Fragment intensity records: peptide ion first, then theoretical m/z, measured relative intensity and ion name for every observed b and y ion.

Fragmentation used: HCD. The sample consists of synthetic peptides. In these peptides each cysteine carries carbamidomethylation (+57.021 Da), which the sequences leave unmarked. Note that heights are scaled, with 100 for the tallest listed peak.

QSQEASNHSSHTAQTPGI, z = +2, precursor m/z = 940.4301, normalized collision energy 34
• mass 132.102; ab 1; label y1
• mass 189.123; ab 6; label y2
• mass 216.098; ab 7; label b2
• mass 286.176; ab 100; label y3
• mass 344.156; ab 4; label b3
• mass 387.224; ab 20; label y4
• mass 473.199; ab 3; label b4
• mass 544.236; ab 1; label b5
• mass 597.250; ab 2; label b11^2
• mass 631.268; ab 2; label b6
• mass 647.774; ab 4; label b12^2
• mass 683.293; ab 7; label b13^2
• mass 747.322; ab 5; label b14^2
• mass 797.846; ab 1; label b15^2
• mass 824.426; ab 2; label y8
• mass 882.370; ab 3; label b8
• mass 969.402; ab 2; label b9
• mass 1056.434; ab 2; label b10
• mass 1135.549; ab 2; label y11
• mass 1193.493; ab 4; label b11
• mass 1294.541; ab 3; label b12
• mass 1336.624; ab 3; label y13
• mass 1365.578; ab 5; label b13
• mass 1407.661; ab 1; label y14
• mass 1493.636; ab 5; label b14
• mass 1594.684; ab 2; label b15

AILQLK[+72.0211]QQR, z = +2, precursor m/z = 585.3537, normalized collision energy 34
• mass 175.119; ab 35; label y1
• mass 185.128; ab 54; label b2
• mass 298.213; ab 13; label b3
• mass 303.178; ab 15; label y2
• mass 316.180; ab 2; label y4^2
• mass 372.722; ab 2; label y5^2
• mass 426.271; ab 6; label b4
• mass 431.236; ab 31; label y3
• mass 436.751; ab 3; label y6^2
• mass 493.293; ab 6; label y7^2
• mass 539.355; ab 3; label b5
• mass 631.352; ab 65; label y4
• mass 744.436; ab 100; label y5
• mass 872.495; ab 91; label y6
• mass 985.579; ab 91; label y7

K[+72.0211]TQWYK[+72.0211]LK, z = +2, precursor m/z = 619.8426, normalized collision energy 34
• mass 147.113; ab 75; label y1
• mass 260.197; ab 44; label y2
• mass 302.171; ab 54; label b2
• mass 430.230; ab 30; label b3
• mass 460.313; ab 76; label y3
• mass 623.376; ab 85; label y4
• mass 779.372; ab 16; label b5
• mass 809.456; ab 100; label y5
• mass 937.514; ab 91; label y6
• mass 1038.562; ab 84; label y7

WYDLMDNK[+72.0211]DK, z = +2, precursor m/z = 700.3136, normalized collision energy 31
• mass 147.113; ab 32; label y1
• mass 262.140; ab 14; label y2
• mass 346.167; ab 2; label y5^2
• mass 350.150; ab 13; label b2
• mass 462.256; ab 21; label y3
• mass 465.177; ab 18; label b3
• mass 576.299; ab 25; label y4
• mass 578.261; ab 5; label b4
• mass 607.274; ab 1; label y9^2
• mass 627.261; ab 2; label b9^2
• mass 691.326; ab 34; label y5
• mass 709.301; ab 1; label b5
• mass 822.366; ab 38; label y6
• mass 935.450; ab 36; label y7
• mass 1050.477; ab 100; label y8
• mass 1213.541; ab 32; label y9

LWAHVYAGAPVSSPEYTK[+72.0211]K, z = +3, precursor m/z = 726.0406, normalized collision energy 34
• mass 147.113; ab 100; label y1
• mass 300.171; ab 23; label b2
• mass 347.229; ab 11; label y2
• mass 419.221; ab 8; label y6^2
• mass 448.277; ab 11; label y3
• mass 508.267; ab 17; label b4
• mass 533.777; ab 7; label b10^2
• mass 607.335; ab 17; label b5
• mass 611.340; ab 10; label y4
• mass 740.383; ab 11; label y5
• mass 770.398; ab 7; label b6
• mass 837.435; ab 42; label y6
• mass 898.457; ab 16; label b8
• mass 924.467; ab 11; label y7
• mass 938.976; ab 18; label y17^2
• mass 969.494; ab 48; label b9
• mass 1011.499; ab 31; label y8
• mass 1066.547; ab 10; label b10
• mass 1207.620; ab 10; label y10

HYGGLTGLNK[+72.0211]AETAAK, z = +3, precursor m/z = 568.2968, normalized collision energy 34
• mass 145.097; ab 1; label y3^2
• mass 147.113; ab 19; label y1
• mass 218.150; ab 22; label y2
• mass 289.187; ab 18; label y3
• mass 301.130; ab 32; label b2
• mass 343.666; ab 1; label b7^2
• mass 358.151; ab 5; label b3
• mass 390.235; ab 34; label y4
• mass 395.719; ab 6; label y7^2
• mass 415.172; ab 23; label b4
• mass 452.740; ab 6; label y8^2
• mass 519.277; ab 42; label y5
• mass 528.257; ab 32; label b5
• mass 557.288; ab 21; label b10^2
• mass 590.314; ab 100; label y6
• mass 629.304; ab 12; label b6
• mass 686.326; ab 80; label b7
• mass 790.430; ab 40; label y7
• mass 799.410; ab 26; label b8
• mass 904.473; ab 49; label y8
• mass 913.453; ab 23; label b9
• mass 1017.557; ab 3; label y9
• mass 1074.579; ab 5; label y10
• mass 1113.569; ab 2; label b10

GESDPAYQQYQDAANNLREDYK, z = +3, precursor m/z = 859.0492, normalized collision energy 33
• mass 147.113; ab 25; label y1
• mass 187.071; ab 99; label b2
• mass 274.103; ab 17; label b3
• mass 310.176; ab 100; label y2
• mass 389.130; ab 13; label b4
• mass 425.203; ab 11; label y3
• mass 486.183; ab 6; label b5
• mass 557.220; ab 18; label b6
• mass 561.781; ab 4; label y9^2
• mass 597.299; ab 13; label y10^2
• mass 710.347; ab 14; label y5
• mass 718.842; ab 10; label y12^2
• mass 720.284; ab 9; label b7
• mass 800.374; ab 25; label y13^2
• mass 823.431; ab 10; label y6
• mass 864.403; ab 24; label y14^2
• mass 928.432; ab 18; label y15^2
• mass 937.474; ab 15; label y7
• mass 1009.964; ab 44; label y16^2
• mass 1045.482; ab 31; label y17^2
• mass 1051.517; ab 21; label y8
• mass 1094.009; ab 85; label y18^2
• mass 1122.554; ab 27; label y9
• mass 1193.591; ab 44; label y10
• mass 1195.038; ab 9; label y20^2
• mass 1308.618; ab 31; label y11
• mass 1436.676; ab 23; label y12
• mass 1599.740; ab 33; label y13
• mass 1727.798; ab 16; label y14

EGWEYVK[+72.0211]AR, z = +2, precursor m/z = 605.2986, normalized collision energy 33
• mass 175.119; ab 100; label y1
• mass 187.071; ab 8; label b2
• mass 246.156; ab 5; label y2
• mass 446.272; ab 7; label y3
• mass 545.341; ab 6; label y4
• mass 708.404; ab 13; label y5
• mass 837.446; ab 11; label y6

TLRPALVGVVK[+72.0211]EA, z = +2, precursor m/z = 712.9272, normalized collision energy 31
• mass 215.139; ab 3; label b2
• mass 219.098; ab 13; label y2
• mass 371.240; ab 19; label b3
• mass 376.245; ab 2; label b7^2
• mass 404.756; ab 12; label b8^2
• mass 419.214; ab 49; label y3
• mass 454.290; ab 18; label b9^2
• mass 503.824; ab 5; label b10^2
• mass 518.282; ab 8; label y4
• mass 527.811; ab 1; label y10^2
• mass 539.330; ab 4; label b5
• mass 603.882; ab 2; label b11^2
• mass 652.414; ab 15; label b6
• mass 668.403; ab 2; label b12^2
• mass 674.372; ab 1; label y6
• mass 751.482; ab 25; label b7
• mass 808.504; ab 34; label b8
• mass 886.524; ab 1; label y8
• mass 907.572; ab 74; label b9
• mass 957.562; ab 1; label y9
• mass 1006.641; ab 100; label b10
• mass 1054.614; ab 1; label y10
• mass 1206.757; ab 34; label b11
• mass 1210.715; ab 2; label y11

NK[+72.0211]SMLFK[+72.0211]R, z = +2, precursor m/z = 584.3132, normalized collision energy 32
• mass 175.119; ab 42; label y1
• mass 315.166; ab 54; label b2
• mass 318.197; ab 2; label y4^2
• mass 375.235; ab 11; label y2
• mass 402.198; ab 9; label b3
• mass 522.303; ab 30; label y3
• mass 527.292; ab 7; label y7^2
• mass 635.388; ab 22; label y4
• mass 646.323; ab 1; label b5
• mass 766.428; ab 31; label y5
• mass 853.460; ab 100; label y6
• mass 1053.576; ab 2; label y7